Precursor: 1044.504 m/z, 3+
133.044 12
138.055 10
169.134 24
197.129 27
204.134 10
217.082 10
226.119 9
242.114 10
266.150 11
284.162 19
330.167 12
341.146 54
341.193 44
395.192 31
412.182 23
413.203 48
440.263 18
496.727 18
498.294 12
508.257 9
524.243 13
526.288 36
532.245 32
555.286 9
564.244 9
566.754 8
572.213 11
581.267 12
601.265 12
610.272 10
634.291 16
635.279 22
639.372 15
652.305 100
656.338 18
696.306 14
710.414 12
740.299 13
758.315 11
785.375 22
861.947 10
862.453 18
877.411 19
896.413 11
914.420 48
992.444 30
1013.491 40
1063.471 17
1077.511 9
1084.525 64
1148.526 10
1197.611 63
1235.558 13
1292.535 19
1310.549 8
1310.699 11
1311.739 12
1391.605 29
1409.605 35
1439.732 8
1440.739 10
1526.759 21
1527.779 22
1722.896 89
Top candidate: [Carbamidomethyl]-SPGPGAGAPGADAC[Carbamidomethyl]SVPVSEIIAVEETDVHGK - tentative
Observed mass: 3130.490 Da
Fragment assignments: immonium C(cam) (133.044); VP-CO internal (169.134); VP internal (197.129); y2 (204.134); SE internal (217.082); PGA internal (226.119); b2 (242.114); SVP-H2O internal (266.150); SVP internal (284.162); SEI internal (330.167); PGAD internal (341.146); y3 (341.193); PGADA internal (412.182); PVSE internal (413.203); y4 (440.263); b6 (524.243); PVSEI internal (526.288); y5 (555.286); PGADAC[Carbamidomethyl] internal (572.213); b7 (581.267); b8-H2O (634.291); PVSEII internal (639.372); b8 (652.305); y6 (656.338); y7 (785.375); y16^2 (861.947); y16^2 M+1 (862.453); b11 (877.411); y8-H2O (896.413); y8 (914.420); b12 (992.444); y9 (1013.491); b13 (1063.471); y10 (1084.525); y11 (1197.611); b15-H2O (1292.535); b15 (1310.549); y12 (1310.699); b16-H2O (1391.605); b16 (1409.605); y13 (1439.732); y13 M+1 (1440.739); y14 (1526.759); y16 (1722.896)

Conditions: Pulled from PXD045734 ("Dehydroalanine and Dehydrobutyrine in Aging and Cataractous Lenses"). Sample origin: Homo sapiens. The sample: material: lens fiber cells; extract: urea-insoluble fraction. Proteins were cut into peptides with trypsin. Run on Q Exactive, fragmented with HCD.